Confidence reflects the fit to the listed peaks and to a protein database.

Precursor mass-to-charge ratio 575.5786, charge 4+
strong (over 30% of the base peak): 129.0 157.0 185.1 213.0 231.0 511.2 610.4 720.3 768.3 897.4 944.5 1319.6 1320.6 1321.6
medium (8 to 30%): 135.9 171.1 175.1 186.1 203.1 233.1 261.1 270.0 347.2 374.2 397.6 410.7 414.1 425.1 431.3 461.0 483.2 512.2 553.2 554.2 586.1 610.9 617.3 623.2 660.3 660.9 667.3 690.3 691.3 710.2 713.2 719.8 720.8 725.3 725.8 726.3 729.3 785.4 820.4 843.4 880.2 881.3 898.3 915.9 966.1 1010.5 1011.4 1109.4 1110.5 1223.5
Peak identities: 175.1: y1 +R; 425.1: y3 +HI; 553.2: y4 +Q; 667.3: y5 +N; 768.3: y6 +T; 897.4: y7 +E; 1010.5: y8 +I; 1109.4: y9 +V; 1319.6: y11 +PI; 660.3: y11²⁺; 729.3: y12²⁺ +H; 785.4: y13²⁺ +L; 915.9: y15²⁺ +PY; 610.9: y15³⁺; 966.1: y16²⁺ +T; 213.0: b2 +VI; 843.4: b8; 157.0: y1-H2O; 185.1: a2; 270.0: b3 or y2-H2O; 135.9: immonium Y; 898.3: y7 isotope
Suggested sequence: VIGVTPYLHPIVIETNQHIR (prob. 0.99)
Modifications: none | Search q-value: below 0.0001 | Source protein: Uncharacterized protein (Tery_2154, Q113D6) | Position in protein: 76-95 | Measured neutral mass: 2298.285 Da | Order not shown by the fragments: V1-I2, G3-V4, P6-Y7, P10-I11, H18-I19

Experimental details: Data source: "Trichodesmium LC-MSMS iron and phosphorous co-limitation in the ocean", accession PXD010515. Species sampled: Trichodesmium erythraeum IMS101. The sample: strain: IMS101. Enzymatic digestion was performed using trypsin. Instrument used: Orbitrap Fusion. Fragments were measured at unit resolution, so match them within 0.5 m/z.